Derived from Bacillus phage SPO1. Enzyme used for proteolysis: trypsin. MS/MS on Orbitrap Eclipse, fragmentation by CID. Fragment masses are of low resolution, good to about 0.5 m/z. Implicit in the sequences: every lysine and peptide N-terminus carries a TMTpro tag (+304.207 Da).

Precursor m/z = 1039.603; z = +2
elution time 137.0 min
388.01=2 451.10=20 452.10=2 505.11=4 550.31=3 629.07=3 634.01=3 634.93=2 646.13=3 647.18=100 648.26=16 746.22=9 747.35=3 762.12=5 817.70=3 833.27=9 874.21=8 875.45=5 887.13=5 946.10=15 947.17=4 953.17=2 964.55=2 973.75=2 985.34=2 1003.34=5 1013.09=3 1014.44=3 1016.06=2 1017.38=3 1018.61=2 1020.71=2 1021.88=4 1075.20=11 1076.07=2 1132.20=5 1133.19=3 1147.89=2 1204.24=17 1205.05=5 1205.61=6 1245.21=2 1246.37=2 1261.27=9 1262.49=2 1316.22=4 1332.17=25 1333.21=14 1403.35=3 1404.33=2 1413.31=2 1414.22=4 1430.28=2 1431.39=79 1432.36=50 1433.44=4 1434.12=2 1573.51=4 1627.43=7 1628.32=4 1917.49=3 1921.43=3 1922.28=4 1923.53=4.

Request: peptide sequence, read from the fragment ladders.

A neutral mass of 2077.191 Da follows from the precursor at m/z 1039.603 with charge 2+.

For the y series, read from the C-terminus and start from water plus a proton (19.018):
y1 451.10: +432.08 = K(+304.21)
y3 647.18: +196.08 = a gap (could be P + V, in either order)
y4 746.22: +99.04 = V
y? 874.21: +127.99 = a gap (could be Q, or A + G, in either order)
y? 1003.34: +129.13 = E
y? 1132.20: +128.86 = E
y? 1573.51: +441.31 = a gap that this step does not resolve
From the last y ion up to MH+: 504.69 = a gap (could be A + E, or C + P, or L/I + S, or T + V, after taking off the terminal +304.21, in either order)

b series, N-terminal residue first, counted from a proton (1.007):
b2 505.11: +504.10 = a gap (could be A + E, or C + P, or L/I + S, or T + V, after taking off the terminal +304.21, in either order)
b3 634.01: +128.90 = E
b4 762.12: +128.11 = Q
b5 833.27: +71.15 = A
b6 946.10: +112.83 = L/I
b7 1075.20: +129.10 = E
b8 1204.24: +129.04 = E
b9 1261.27: +57.03 = G
b11 1431.39: +170.12 = a gap (could be A + V, or G + L/I, in either order)
b13 1627.43: +196.04 = a gap (could be P + V, in either order)
What is left from the last b ion to MH+ less water: 432.76 = K(+304.21)

From b 1261.27, y 746.22 and the neutral mass: 71.72 = A

From these steps alone: {504.10}EQALEEGAV{196.04}K. Read L as L or I.

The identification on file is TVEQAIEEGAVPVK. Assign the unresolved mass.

[TMTpro]-TV weighs 504.323, for the gap of 504.10.
PV weighs 196.121, for the gap of 196.04.
The peptide's calculated mass is 2077.192 Da.

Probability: 0.99
Peak labels: 451.10: y1 | 452.10: y1+i | 505.11: b2 | 629.07: y3-H2O | 634.01: b3 | 647.18: y3 | 648.26: y3+i | 746.22: y4 | 747.35: y4+i | 762.12: b4 | 833.27: b5 | 874.21: y6 | 946.10: b6 | 947.17: b6+i | 985.34: y7-H2O | 1003.34: y7 | 1075.20: b7 | 1076.07: b7+i | 1132.20: y8 | 1133.19: y8+i | 1204.24: b8 | 1205.05: b8+i | 1261.27: b9 | 1403.35: a11 | 1413.31: b11-H2O | 1431.39: b11 | 1432.36: b11+i | 1573.51: y12 | 1627.43: b13 | 1628.32: b13+i